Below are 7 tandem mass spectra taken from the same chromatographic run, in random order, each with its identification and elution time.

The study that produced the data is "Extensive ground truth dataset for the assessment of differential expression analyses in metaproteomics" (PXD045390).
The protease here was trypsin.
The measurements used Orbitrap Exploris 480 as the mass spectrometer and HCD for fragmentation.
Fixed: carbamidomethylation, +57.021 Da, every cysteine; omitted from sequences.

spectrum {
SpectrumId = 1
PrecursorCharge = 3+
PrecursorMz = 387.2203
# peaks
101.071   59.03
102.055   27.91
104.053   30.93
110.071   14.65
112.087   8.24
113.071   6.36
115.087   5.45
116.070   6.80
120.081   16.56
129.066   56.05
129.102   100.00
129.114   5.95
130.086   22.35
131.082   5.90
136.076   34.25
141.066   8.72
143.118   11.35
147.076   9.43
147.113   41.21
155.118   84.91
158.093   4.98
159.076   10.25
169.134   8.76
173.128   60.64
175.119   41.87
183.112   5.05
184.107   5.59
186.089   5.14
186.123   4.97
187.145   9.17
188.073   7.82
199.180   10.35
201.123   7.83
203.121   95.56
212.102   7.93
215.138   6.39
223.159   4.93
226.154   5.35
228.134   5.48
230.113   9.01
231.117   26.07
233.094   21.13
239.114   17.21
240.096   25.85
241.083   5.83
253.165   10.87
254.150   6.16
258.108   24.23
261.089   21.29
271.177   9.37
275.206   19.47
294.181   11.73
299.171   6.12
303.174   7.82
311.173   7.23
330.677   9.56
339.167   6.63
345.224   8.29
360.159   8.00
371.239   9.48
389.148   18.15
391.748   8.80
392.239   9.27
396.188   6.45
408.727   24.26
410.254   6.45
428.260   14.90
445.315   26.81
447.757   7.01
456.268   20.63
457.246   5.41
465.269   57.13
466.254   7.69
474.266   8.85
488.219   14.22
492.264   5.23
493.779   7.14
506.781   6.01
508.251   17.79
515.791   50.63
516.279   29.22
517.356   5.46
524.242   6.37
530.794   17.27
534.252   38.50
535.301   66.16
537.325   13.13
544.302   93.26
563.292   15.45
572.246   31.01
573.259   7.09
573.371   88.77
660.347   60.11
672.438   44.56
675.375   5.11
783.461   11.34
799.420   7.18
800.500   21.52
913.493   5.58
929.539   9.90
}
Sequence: VMEQVGAGIKK
Confidence: confident
Other contenders: none
Assigned peaks: 147.113 is y1 | 275.206 is y2 | 445.315 is y4 | 223.159 is y4(2+) | 573.371 is y6 | 672.438 is y7 | 800.500 is y8 | 929.539 is y9 | 465.269 is y9(2+) | 530.794 is y10(2+) | 231.117 is b2 | 360.159 is b3 | 488.219 is b4 | 129.102 is y1-H2O | 130.086 is y1-NH3 | 783.461 is y8-NH3 | 392.239 is y8-NH3(2+) | 456.268 is y9-H2O(2+) | 203.121 is a2 | 186.089 is internal GAG | 228.134 is internal VGA | 299.171 is internal GAGI | 389.148 is internal MEQ | 101.071 is Q immonium | 102.055 is E immonium | 104.053 is M immonium
Eluted at 42.2 min

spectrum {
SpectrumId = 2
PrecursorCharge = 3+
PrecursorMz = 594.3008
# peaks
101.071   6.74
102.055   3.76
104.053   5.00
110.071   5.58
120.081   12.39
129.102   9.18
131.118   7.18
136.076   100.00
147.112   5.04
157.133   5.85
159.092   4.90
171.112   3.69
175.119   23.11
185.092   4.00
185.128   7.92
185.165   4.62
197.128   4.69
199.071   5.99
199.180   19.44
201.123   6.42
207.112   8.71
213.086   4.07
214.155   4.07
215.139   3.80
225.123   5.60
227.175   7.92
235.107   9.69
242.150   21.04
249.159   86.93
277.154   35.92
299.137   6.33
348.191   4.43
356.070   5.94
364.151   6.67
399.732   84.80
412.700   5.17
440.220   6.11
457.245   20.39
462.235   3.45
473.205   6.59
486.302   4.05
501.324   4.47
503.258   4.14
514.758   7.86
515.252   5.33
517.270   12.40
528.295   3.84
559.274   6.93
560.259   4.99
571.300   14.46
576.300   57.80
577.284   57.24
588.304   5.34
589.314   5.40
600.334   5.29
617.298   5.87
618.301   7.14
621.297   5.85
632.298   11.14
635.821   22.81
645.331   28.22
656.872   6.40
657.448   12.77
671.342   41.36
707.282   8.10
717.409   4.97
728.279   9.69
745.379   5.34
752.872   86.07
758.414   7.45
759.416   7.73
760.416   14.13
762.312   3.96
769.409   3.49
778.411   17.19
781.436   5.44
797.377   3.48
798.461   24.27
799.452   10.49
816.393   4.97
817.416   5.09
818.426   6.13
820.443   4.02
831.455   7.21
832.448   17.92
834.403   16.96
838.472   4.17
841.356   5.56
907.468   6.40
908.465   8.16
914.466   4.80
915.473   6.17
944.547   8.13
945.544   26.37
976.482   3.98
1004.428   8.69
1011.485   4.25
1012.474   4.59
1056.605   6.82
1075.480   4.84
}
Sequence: LYYAELDDPAEIGRR
Confidence: confident
Other contenders: none
Assigned peaks: 175.119 is y1 | 501.324 is y4 | 798.461 is y7 | 399.732 is y7(2+) | 457.245 is y8(2+) | 514.758 is y9(2+) | 571.300 is y10(2+) | 635.821 is y11(2+) | 671.342 is y12(2+) | 752.872 is y13(2+) | 834.403 is y14(2+) | 277.154 is b2 | 440.220 is b3 | 781.436 is y7-NH3 | 1011.485 is y9-NH3 | 249.159 is a2 | 171.112 is internal IG | 185.092 is internal DP-CO | 207.112 is internal YA-CO | 213.086 is internal DP | 235.107 is internal YA | 364.151 is internal YAE | 102.055 is E immonium | 136.076 is Y immonium
Another precursor seems to contribute: LDARPIATLSIEAQER, 3+, precursor 594.99. Ions: 503.258 is y4 | 632.298 is y5 | 745.379 is y6 | 838.472 is b8
Eluted at 82.4 min

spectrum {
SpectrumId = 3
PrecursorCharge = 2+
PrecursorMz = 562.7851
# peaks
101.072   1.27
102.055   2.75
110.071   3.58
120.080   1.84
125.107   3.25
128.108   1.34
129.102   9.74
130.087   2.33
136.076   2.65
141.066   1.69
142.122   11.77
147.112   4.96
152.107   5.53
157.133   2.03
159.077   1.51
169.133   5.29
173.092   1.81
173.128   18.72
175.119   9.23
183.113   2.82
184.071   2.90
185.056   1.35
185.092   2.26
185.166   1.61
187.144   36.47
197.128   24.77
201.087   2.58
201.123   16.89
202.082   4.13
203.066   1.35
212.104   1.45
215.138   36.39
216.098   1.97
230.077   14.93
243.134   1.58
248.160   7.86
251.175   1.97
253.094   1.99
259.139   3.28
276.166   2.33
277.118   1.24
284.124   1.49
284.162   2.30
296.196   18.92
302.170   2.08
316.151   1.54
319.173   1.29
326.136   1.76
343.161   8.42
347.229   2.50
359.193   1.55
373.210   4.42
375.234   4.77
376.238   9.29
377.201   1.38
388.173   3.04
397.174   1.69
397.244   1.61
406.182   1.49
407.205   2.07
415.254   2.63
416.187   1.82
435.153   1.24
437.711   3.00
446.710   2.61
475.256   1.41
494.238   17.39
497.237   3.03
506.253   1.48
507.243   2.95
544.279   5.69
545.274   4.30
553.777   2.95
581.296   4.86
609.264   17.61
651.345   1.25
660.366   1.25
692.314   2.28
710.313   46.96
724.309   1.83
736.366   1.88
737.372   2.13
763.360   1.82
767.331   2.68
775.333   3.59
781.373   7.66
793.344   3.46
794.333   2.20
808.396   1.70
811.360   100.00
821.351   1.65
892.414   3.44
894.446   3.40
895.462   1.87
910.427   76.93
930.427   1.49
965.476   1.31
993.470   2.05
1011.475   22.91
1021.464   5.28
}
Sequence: LTVTTDSMTR
Confidence: confident
Other contenders: none
Assigned peaks: 175.119 is y1 | 276.166 is y2 | 407.205 is y3 | 494.238 is y4 | 609.264 is y5 | 710.313 is y6 | 811.360 is y7 | 406.182 is y7(2+) | 910.427 is y8 | 1011.475 is y9 | 215.138 is b2 | 415.254 is b4 | 259.139 is y2-NH3 | 793.344 is y7-H2O | 794.333 is y7-NH3 | 397.174 is y7-H2O(2+) | 892.414 is y8-H2O | 446.710 is y8-H2O(2+) | 993.470 is y9-H2O | 497.237 is y9-H2O(2+) | 197.128 is b2-H2O | 296.196 is b3-H2O | 397.244 is b4-H2O | 187.144 is a2 | 553.777 is precursor-H2O(2+) | 173.128 is internal TV-CO | 183.113 is internal TV-H2O | 185.056 is internal DS-H2O | 201.123 is internal TV | 203.066 is internal DS | 284.162 is internal TVT-H2O | 302.170 is internal TVT | 435.153 is internal TDSM
Eluted at 55.3 min

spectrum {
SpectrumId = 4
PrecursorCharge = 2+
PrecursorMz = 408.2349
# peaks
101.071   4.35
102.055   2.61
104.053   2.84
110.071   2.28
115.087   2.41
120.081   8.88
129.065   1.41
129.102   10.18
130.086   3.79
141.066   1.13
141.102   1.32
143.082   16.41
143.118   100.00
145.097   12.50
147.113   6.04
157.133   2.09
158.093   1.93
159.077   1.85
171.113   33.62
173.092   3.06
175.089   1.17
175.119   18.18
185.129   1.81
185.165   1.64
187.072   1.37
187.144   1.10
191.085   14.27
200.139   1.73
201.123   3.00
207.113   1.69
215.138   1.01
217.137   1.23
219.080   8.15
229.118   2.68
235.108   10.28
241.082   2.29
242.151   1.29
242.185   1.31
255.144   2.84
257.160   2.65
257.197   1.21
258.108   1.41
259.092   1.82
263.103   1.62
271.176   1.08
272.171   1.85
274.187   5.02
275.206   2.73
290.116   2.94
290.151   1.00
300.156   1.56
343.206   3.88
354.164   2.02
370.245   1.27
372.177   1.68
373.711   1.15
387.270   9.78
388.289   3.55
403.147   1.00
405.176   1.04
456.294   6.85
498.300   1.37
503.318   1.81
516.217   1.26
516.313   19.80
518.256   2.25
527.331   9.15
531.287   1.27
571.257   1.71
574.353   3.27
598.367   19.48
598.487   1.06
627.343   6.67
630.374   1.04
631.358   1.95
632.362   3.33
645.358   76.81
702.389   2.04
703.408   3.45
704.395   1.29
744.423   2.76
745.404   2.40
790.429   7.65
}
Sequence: AVEELVR
Confidence: confident
Other contenders: none
Assigned peaks: 175.119 is y1 | 274.187 is y2 | 387.270 is y3 | 516.313 is y4 | 645.358 is y5 | 744.423 is y6 | 171.113 is b2 | 300.156 is b3 | 158.093 is y1-NH3 | 257.160 is y2-NH3 | 370.245 is y3-NH3 | 498.300 is y4-H2O | 627.343 is y5-H2O | 143.118 is a2 | 201.123 is internal VE-CO | 229.118 is internal VE | 241.082 is internal EE-H2O | 259.092 is internal EE | 354.164 is internal EEL-H2O | 372.177 is internal EEL | 102.055 is E immonium
Eluted at 49.8 min

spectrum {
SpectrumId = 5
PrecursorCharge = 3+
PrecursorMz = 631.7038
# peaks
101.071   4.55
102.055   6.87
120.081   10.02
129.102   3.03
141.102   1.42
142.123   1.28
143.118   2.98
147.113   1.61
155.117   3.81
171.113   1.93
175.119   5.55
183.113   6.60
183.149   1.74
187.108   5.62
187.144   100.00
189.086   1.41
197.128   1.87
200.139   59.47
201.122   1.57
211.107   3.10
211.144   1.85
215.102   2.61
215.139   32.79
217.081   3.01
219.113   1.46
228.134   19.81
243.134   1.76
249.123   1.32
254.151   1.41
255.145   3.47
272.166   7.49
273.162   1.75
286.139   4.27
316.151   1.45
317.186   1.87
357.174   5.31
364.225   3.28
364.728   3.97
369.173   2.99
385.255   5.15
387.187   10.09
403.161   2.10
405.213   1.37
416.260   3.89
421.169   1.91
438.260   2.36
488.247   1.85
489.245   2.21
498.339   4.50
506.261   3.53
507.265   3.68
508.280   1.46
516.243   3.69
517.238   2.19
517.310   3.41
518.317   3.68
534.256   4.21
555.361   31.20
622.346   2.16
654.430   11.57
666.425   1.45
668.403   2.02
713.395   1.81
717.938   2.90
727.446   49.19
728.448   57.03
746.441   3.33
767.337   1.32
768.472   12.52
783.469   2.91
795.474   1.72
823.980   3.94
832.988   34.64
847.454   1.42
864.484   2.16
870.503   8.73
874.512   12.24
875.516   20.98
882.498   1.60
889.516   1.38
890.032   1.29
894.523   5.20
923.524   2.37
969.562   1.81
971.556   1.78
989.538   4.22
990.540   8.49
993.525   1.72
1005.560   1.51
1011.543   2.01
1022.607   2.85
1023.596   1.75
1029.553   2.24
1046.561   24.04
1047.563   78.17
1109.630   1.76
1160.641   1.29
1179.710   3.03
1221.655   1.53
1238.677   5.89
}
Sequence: NLETVRPIVSEVGLLPR with an M+1 precursor
Confidence: fairly confident
Other contenders: none
Assigned peaks: 175.119 is y1 | 385.255 is y3 | 498.339 is y4 | 555.361 is y5 | 654.430 is y6 | 783.469 is y7 | 870.503 is y8 | 969.562 is y9 | 1179.710 is y11 | 668.403 is y12(2+) | 717.938 is y13(2+) | 768.472 is y14(2+) | 832.988 is y15(2+) | 889.516 is y16(2+) | 228.134 is b2 | 357.174 is b3 | 713.395 is b6 | 923.524 is b8 | 1022.607 is b9 | 1109.630 is b10 | 1238.677 is b11 | 255.145 is y2-NH3 | 823.980 is y15-H2O(2+) | 211.107 is b2-NH3 | 1005.560 is b9-NH3 | 1221.655 is b11-NH3 | 200.139 is a2 | 286.139 is internal EVG | 316.151 is internal VSE | 102.055 is E immonium
Another precursor seems to contribute: TLGDFPLTGAIR, 2+, precursor 630.85. Ions: 215.139 is b2 | 387.187 is b4 | 416.260 is y4 | 517.310 is y5 | 534.256 is b5 | 727.446 is y7 | 874.512 is y8 | 989.538 is y9 | 1046.561 is y10
Eluted at 102.4 min

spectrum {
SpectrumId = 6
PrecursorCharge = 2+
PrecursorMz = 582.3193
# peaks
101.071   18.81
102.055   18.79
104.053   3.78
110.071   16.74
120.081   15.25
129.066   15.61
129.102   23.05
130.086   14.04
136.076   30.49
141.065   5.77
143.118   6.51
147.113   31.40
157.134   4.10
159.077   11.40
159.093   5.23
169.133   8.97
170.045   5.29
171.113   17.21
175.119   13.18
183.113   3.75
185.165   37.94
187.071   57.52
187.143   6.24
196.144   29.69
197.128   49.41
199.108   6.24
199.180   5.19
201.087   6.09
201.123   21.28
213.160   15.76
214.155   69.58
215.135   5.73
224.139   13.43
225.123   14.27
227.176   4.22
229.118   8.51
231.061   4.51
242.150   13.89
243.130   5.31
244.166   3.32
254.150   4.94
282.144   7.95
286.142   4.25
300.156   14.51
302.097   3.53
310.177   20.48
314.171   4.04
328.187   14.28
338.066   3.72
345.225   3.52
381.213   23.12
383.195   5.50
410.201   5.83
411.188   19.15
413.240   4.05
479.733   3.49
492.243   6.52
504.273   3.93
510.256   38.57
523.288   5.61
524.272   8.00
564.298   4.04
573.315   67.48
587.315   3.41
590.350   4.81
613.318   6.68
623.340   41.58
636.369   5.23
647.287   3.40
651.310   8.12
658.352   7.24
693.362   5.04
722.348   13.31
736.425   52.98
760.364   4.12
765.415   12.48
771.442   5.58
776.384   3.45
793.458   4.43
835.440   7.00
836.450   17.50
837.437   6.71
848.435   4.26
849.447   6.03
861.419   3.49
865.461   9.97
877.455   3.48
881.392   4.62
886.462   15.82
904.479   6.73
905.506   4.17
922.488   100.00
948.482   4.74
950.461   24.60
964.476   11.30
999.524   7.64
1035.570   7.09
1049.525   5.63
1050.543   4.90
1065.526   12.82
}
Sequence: QIGELIEAYK
Confidence: confident
Other contenders: none
Assigned peaks: 147.113 is y1 | 310.177 is y2 | 381.213 is y3 | 510.256 is y4 | 623.340 is y5 | 736.425 is y6 | 865.461 is y7 | 922.488 is y8 | 1035.570 is y9 | 242.150 is b2 | 129.102 is y1-H2O | 130.086 is y1-NH3 | 492.243 is y4-H2O | 848.435 is y7-NH3 | 904.479 is y8-H2O | 224.139 is b2-H2O | 225.123 is b2-NH3 | 282.144 is b3-NH3 | 410.201 is b4-H2O | 411.188 is b4-NH3 | 523.288 is b5-H2O | 524.272 is b5-NH3 | 636.369 is b6-H2O | 765.415 is b7-H2O | 836.450 is b8-H2O | 837.437 is b8-NH3 | 999.524 is b9-H2O | 101.071 is a1 | 214.155 is a2 | 573.315 is precursor-H2O(2+) | 143.118 is internal IG-CO | 159.077 is internal GE-CO | 171.113 is internal IG | 187.071 is internal GE | 199.180 is internal LI-CO | 201.087 is internal EA | 227.176 is internal LI | 300.156 is internal IGE | 314.171 is internal IEA | 413.240 is internal IGEL | 102.055 is E immonium | 136.076 is Y immonium
Eluted at 81.7 min

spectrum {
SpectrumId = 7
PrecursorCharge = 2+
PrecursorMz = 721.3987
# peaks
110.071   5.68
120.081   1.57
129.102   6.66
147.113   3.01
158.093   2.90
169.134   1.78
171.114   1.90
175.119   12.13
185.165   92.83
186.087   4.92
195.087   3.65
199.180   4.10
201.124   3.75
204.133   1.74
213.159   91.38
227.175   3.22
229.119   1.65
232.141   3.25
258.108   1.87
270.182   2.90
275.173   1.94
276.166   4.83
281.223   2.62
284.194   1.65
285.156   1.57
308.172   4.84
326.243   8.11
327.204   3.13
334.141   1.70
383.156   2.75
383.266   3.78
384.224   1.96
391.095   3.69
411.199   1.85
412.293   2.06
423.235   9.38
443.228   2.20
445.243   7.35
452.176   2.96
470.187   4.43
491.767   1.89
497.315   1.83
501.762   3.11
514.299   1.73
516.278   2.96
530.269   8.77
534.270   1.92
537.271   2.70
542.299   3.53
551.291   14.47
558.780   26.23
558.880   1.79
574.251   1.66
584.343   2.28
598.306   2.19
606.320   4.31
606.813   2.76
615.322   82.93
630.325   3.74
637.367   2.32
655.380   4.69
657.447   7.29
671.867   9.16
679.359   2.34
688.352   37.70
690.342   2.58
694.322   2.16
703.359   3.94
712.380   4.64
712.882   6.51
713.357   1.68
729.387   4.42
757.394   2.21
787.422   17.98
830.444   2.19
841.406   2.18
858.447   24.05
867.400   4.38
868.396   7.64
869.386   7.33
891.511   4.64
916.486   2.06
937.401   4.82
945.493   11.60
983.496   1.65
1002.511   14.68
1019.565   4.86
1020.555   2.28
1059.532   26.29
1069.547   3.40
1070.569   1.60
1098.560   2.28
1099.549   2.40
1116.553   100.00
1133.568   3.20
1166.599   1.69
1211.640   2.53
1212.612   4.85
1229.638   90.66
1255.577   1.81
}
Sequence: VILGGGSAVHQFTR
Confidence: confident
Other contenders: none
Assigned peaks: 175.119 is y1 | 276.166 is y2 | 423.235 is y3 | 551.291 is y4 | 688.352 is y5 | 787.422 is y6 | 945.493 is y8 | 1002.511 is y9 | 501.762 is y9(2+) | 1059.532 is y10 | 530.269 is y10(2+) | 1116.553 is y11 | 558.780 is y11(2+) | 1229.638 is y12 | 615.322 is y12(2+) | 671.867 is y13(2+) | 213.159 is b2 | 326.243 is b3 | 383.266 is b4 | 584.343 is b7 | 655.380 is b8 | 891.511 is b10 | 1019.565 is b11 | 158.093 is y1-NH3 | 534.270 is y4-NH3 | 1211.640 is y12-H2O | 1212.612 is y12-NH3 | 606.320 is y12-H2O(2+) | 606.813 is y12-NH3(2+) | 637.367 is b8-H2O | 185.165 is a2 | 712.882 is precursor-NH3(2+) | 171.114 is internal LG | 199.180 is internal IL-CO | 227.175 is internal IL | 284.194 is internal ILG | 285.156 is internal LGGG | 308.172 is internal AVH | 110.071 is H immonium | 120.081 is F immonium
Eluted at 61.6 min